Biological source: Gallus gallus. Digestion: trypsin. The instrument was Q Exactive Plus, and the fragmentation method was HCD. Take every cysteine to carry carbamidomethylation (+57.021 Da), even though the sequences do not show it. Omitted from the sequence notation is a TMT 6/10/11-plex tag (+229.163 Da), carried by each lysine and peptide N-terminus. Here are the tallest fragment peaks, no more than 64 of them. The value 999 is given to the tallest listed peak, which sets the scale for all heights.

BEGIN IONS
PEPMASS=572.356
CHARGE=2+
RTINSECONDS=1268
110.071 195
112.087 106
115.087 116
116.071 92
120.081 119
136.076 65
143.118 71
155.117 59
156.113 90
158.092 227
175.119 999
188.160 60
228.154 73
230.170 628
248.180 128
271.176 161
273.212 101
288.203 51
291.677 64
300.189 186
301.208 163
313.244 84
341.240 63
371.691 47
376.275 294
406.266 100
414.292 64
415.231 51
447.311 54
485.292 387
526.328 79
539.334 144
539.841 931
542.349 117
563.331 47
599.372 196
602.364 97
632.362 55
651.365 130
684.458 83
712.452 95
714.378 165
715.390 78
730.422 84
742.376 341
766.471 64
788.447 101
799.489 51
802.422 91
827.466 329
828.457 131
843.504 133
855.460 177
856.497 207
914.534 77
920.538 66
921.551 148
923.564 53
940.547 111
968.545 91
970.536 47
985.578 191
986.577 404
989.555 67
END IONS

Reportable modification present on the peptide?
No reportable modification.

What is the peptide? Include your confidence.
ALQGISGLR
ID confidence: secure, 99%

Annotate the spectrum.
112.087: R-NH3 immonium; 158.092: y1-NH3+; 175.119: y1+; 230.170: tag ion; 271.176: y2-NH3+; 273.212: a1+; 288.203: y2+; 301.208: b1+; 414.292: b2+; 415.231: y4-NH3+; 542.349: b3+; 599.372: b4+; 602.364: y6+; 684.458: a5+; 712.452: b5+; 730.422: y7+; 799.489: b6+; 843.504: y8+

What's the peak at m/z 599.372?
m/z 599.372 = b4+; the first 4 residues (ALQG), charge 1+.